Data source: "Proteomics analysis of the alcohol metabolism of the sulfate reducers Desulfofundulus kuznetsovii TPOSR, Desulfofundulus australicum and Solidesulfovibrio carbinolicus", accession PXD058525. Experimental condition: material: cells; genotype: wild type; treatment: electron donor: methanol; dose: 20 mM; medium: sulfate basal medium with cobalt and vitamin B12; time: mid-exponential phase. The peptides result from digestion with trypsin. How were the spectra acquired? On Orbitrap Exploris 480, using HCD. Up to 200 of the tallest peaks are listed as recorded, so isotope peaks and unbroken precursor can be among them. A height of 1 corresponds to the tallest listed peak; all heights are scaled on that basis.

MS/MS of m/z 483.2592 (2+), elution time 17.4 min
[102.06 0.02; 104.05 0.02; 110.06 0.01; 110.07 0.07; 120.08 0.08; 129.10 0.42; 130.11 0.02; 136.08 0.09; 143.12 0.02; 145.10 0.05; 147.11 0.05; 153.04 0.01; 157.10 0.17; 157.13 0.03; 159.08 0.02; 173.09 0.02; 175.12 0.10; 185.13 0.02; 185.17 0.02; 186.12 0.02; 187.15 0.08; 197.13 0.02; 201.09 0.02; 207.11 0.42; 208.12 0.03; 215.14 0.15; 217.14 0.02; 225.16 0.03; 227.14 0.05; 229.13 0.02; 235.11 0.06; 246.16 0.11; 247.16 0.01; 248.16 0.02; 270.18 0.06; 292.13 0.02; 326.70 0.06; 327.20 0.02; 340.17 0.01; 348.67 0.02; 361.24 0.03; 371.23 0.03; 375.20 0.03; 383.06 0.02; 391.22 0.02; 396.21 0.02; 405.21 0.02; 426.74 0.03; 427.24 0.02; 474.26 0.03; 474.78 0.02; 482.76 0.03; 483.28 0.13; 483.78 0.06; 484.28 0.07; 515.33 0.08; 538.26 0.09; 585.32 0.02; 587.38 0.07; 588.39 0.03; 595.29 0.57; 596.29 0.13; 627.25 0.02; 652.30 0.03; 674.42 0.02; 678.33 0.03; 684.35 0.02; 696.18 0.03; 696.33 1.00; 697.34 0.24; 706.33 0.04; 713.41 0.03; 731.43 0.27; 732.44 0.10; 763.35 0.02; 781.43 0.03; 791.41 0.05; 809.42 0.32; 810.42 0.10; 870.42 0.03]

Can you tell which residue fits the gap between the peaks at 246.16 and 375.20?
Spacing 129.04 -> glutamate (E), residue mass 129.04.

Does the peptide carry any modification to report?
Nope.

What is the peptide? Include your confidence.
1. GVITGYEAR (confidence 0.99)

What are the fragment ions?
Imm-E 102.06 | a2 129.10 | a2 M+1 130.11 | Imm-Y 136.08 | b2 157.10 | internal TG 159.08 | internal EA-CO 173.09 | y1 175.12 | internal IT-CO 187.15 | internal IT-H2O 197.13 | internal EA 201.09 | internal IT 215.14 | y2-NH3 229.13 | y2 246.16 | y2 M+1 247.16 | b3 270.18 | y6²⁺ 348.67 | b4 371.23 | y3 375.20 | y7-H2O²⁺ 396.21 | y4 538.26 | y5 595.29 | y5 M+1 596.29 | y6 696.33 | y6 M+1 697.34 | y7 809.42 | y7 M+1 810.42

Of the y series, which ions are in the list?
y1, y2, y3, y4, y5, y6 and y7.